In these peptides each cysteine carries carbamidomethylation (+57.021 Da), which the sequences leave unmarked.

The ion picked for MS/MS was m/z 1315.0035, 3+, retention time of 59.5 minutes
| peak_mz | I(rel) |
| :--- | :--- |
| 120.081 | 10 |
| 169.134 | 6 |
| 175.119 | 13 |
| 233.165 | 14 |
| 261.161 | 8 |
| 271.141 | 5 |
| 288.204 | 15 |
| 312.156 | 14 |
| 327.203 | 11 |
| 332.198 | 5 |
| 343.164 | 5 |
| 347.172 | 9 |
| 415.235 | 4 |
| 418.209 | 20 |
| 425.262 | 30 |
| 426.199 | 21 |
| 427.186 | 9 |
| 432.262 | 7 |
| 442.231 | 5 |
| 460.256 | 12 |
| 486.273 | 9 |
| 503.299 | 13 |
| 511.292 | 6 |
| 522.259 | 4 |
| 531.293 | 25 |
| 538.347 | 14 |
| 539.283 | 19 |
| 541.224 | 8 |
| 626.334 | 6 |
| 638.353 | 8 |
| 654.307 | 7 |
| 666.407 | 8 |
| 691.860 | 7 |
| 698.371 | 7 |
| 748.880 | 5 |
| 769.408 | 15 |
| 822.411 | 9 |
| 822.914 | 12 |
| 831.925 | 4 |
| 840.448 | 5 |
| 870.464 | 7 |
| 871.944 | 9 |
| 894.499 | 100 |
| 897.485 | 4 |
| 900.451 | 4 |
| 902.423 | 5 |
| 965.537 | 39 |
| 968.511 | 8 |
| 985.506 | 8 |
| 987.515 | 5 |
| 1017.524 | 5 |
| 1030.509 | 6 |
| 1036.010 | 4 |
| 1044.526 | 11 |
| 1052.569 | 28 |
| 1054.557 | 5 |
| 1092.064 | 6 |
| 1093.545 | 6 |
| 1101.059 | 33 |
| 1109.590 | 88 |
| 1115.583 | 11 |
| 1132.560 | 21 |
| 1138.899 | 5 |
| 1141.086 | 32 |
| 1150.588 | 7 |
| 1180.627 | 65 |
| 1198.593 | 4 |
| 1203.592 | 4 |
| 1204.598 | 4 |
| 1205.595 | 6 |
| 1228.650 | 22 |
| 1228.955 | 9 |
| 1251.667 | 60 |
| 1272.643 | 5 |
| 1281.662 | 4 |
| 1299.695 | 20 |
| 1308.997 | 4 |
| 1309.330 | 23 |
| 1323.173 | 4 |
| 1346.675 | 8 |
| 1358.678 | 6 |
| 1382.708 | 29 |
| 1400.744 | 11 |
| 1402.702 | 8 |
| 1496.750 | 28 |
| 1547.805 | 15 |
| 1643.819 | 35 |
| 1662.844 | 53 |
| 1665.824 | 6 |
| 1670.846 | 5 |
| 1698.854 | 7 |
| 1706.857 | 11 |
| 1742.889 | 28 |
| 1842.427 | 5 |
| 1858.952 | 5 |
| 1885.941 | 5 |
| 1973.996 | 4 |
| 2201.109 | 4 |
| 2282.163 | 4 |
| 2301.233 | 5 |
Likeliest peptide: FIAGAAPTKEELATFDPVDNIVFNMAAGSAPMQLHLR [very strong]
Formula: C177H276N46O52S2
Precursor error: +2.0 ppm
Backbone bonds with an ion: 28 of 36
Protein: Apolipoprotein M (APOM, O95445)
Residues: 49-85
Protein's organism: Homo sapiens
Observed mass: 3941.989 Da
Annotated peaks: 894.499 is y7, 1109.590 is y10, 1180.627 is y11, 1251.667 is y12, 1662.844 is b16, 965.537 is y8, 1643.819 is y15, 1101.059 is b21^2, 1141.086 is y21^2, 425.262 is y3, 1382.708 is y13, 1742.889 is y16, 1052.569 is y9, 1496.750 is y14, 531.293 is b6, 1309.330 is parent-NH3^3, 1228.650 is b12, 1132.560 is y21-NH3^2, 426.199 is internal PVDN, 1299.695 is b13, 539.283 is internal PVDNI, 288.204 is y2, 1547.805 is b15, 233.165 is a2, 312.156 is internal DPV, 538.347 is y4, 175.119 is y1, 503.299 is a6, 460.256 is b5, 822.914 is b16-H2O^2, 1400.744 is b14, 1706.857 is y31^2, 327.203 is internal PTK, 1115.583 is b11, 1044.526 is b20^2, 120.081 is F immonium, 871.944 is y16^2, 822.411 is y15^2, 427.186 is internal DPVD, 968.511 is b10-H2O, 638.353 is internal PVDNIV, 1346.675 is b25^2, 985.506 is y18^2, 261.161 is b2, 666.407 is y5, 432.262 is a5, 1150.588 is b22^2, 698.371 is internal PTKEEL, 691.860 is y13^2, 1092.064 is b21-H2O^2, 626.334 is y12^2, 271.141 is internal AGAA, 1272.643 is b24-NH3^2, 343.164 is internal DNI, 442.231 is internal VDNI, 748.880 is y14^2, 332.198 is b3, 1858.952 is b18, 831.925 is b16^2, 2282.163 is b22-H2O, 1198.593 is y22^2, 1036.010 is b20-NH3^2, 1973.996 is b19, 2201.109 is b21, 1308.997 is parent-H2O^3

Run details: The material is from Homo sapiens. Fragmentation was carried out by HCD.